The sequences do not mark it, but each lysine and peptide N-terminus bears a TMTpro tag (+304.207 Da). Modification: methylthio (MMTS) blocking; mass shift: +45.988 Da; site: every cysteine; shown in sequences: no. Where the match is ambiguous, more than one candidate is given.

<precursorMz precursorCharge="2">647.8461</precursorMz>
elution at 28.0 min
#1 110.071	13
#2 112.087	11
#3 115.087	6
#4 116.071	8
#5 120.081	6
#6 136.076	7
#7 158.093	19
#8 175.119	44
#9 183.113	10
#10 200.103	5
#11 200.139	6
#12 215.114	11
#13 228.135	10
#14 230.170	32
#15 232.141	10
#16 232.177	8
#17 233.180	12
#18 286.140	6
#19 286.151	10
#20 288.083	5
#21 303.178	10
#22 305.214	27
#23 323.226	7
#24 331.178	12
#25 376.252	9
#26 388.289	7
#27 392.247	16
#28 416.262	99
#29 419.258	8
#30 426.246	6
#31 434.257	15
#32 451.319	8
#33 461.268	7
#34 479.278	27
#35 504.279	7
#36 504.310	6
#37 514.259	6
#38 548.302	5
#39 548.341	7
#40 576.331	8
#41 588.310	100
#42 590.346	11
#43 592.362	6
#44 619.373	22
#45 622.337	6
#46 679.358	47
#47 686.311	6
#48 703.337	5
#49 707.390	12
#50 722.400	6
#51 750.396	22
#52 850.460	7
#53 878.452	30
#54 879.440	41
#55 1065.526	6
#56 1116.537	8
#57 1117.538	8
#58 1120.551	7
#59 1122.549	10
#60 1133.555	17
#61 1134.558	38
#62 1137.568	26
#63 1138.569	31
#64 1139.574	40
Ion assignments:
  175.119 y1 +R
  232.141 y2 +G
  303.178 y3 +A
  416.262 y4 +L
  588.310 y6 +GD
  703.337 y7 +D
  392.247 b1 +S
  479.278 b2 +S
  592.362 b3 +L
  707.390 b4 +D
  879.440 b6 +GD
  158.093 y1-NH3
  215.114 y2-NH3
  286.151 y3-NH3
  514.259 y5-NH3
  686.311 y7-NH3
  461.268 b2-H2O
  286.140 internal LDG
  288.083 internal DGD
  112.087 imm. R-NH3
  305.214 tag ion
Suggested sequence: SSLDGDLAGR 0.99
Mods: only the fixed ones; Formula: C47[13C]7H92N14[15N]2O20; Error: -5.6 ppm; Matched intensity: 46%; Protein: Creatine kinase B-type (CKB, P12277); Precursor neutral mass: 1293.678 Da; Specificity: one end was not made by the enzyme; Residues the ladder does not order: G5-D6

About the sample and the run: The analysed material came from Homo sapiens. The sample: strain: LNCaP; material: nuclear lysate. Digested with trypsin. Acquisition details: instrument Orbitrap Exploris 480, fragmentation HCD.